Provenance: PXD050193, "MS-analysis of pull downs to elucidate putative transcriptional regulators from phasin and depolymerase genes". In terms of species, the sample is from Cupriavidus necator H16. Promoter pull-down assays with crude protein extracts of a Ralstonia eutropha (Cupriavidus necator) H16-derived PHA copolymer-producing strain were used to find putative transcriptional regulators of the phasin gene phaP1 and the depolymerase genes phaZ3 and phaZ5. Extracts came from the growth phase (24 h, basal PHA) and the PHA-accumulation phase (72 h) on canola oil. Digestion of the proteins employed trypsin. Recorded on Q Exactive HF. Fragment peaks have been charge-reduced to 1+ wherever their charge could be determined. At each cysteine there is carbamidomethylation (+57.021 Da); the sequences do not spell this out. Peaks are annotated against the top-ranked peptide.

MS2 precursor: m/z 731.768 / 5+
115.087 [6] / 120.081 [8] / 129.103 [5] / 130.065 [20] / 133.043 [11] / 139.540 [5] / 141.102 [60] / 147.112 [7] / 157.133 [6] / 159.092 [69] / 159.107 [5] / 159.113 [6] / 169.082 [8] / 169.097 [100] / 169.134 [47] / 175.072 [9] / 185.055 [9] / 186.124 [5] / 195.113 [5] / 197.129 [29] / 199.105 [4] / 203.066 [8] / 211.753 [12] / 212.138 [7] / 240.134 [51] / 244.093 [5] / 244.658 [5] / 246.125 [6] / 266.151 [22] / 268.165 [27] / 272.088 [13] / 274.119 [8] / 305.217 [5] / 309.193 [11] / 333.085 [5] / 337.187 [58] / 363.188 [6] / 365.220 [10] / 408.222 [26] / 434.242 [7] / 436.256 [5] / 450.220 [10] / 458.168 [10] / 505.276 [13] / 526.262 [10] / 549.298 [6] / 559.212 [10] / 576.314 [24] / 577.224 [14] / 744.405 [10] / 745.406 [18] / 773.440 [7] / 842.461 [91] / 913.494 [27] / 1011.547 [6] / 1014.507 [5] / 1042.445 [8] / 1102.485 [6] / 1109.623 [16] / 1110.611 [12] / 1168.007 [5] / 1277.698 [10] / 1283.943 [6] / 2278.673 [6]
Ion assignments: 842.461 y8; 159.092 immonium W; 337.187 internal PAAP; 240.134 internal APA; 268.165 internal APV; 913.494 y9; 408.222 internal PAAPA; 266.151 internal PAP; 745.406 y7; 1109.623 y11; 577.224 b5; 272.088 b3-H2O; 505.276 internal PAAPAP; 133.043 immonium C(cam); 1277.698 y13; 365.220 internal PAPV; 450.220 y4; 458.168 b4-H2O; 526.262 internal PATANA; 559.212 b5-H2O; 185.055 b2-H2O; 175.072 a2; 203.066 b2; 434.242 internal PAPAP; 147.112 y1; 549.298 y5; 1102.485 b11; 363.188 y3; 244.093 internal DGA; 436.256 internal PAPVA; 333.085 internal CDG; 129.103 y1-H2O
Plausible peptides:
- DSSWTPATANALCDGALAPAAPAPAPAPVAPPVVSSEK [90%]
Chemical formula: C161H252N42O53S; Monoisotopic mass: 3653.8036 Da; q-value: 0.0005; Source protein: OmpA family protein (H16_A0788, Q0KDI6); Protein's organism: Cupriavidus necator